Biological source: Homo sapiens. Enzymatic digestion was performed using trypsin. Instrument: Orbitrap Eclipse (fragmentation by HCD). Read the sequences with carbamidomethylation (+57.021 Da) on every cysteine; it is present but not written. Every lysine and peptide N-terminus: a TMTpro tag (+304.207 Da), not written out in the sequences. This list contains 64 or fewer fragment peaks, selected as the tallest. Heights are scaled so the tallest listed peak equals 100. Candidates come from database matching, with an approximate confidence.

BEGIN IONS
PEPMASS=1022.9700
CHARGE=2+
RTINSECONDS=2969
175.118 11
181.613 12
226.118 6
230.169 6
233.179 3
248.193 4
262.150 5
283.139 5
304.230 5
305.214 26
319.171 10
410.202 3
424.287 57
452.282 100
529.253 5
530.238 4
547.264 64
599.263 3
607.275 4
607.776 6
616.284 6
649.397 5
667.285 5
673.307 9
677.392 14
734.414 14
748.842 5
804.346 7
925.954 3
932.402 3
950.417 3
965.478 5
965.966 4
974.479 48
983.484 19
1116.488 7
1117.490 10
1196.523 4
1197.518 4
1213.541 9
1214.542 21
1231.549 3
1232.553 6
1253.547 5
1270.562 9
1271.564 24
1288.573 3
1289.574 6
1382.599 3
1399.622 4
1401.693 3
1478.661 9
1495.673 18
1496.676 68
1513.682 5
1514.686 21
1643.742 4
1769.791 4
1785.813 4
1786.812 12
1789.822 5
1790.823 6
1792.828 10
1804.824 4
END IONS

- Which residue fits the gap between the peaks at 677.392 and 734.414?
  The separation is 57.022, consistent with glycine (G) at residue mass 57.021.

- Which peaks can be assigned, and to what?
  m/z 452.282: b1+
m/z 547.264: y5+
m/z 424.287: a1+
m/z 305.214: tag ion
m/z 1495.673: y15-H3PO4+
m/z 677.392: b3+
m/z 734.414: b4+
m/z 175.118: y1+
m/z 319.171: y3+
m/z 673.307: y7-H3PO4+
m/z 1213.541: y12-H3PO4+
m/z 1270.562: y13-H3PO4+
m/z 804.346: y8-H3PO4+
m/z 1116.488: y11-H3PO4+
m/z 607.776: y12-H3PO4++ M+1
m/z 226.118: PQ internal
m/z 616.284: y6-H3PO4+
m/z 283.139: PQG internal
m/z 649.397: a3+
m/z 262.150: y2+
m/z 529.253: y5-H2O+
m/z 607.275: y12-H3PO4++
m/z 530.238: y5-NH3+
m/z 410.202: PPSQ internal
m/z 932.402: y9-H3PO4+

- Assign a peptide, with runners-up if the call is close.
  FPQGPPSQMGS(ph)PMGSR (confidence 99%)

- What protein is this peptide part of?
  Paraspeckle component 1 (PSPC1, Q8WXF1), residues 467 to 482.

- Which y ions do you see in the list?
  y1, y2, y3 and y5.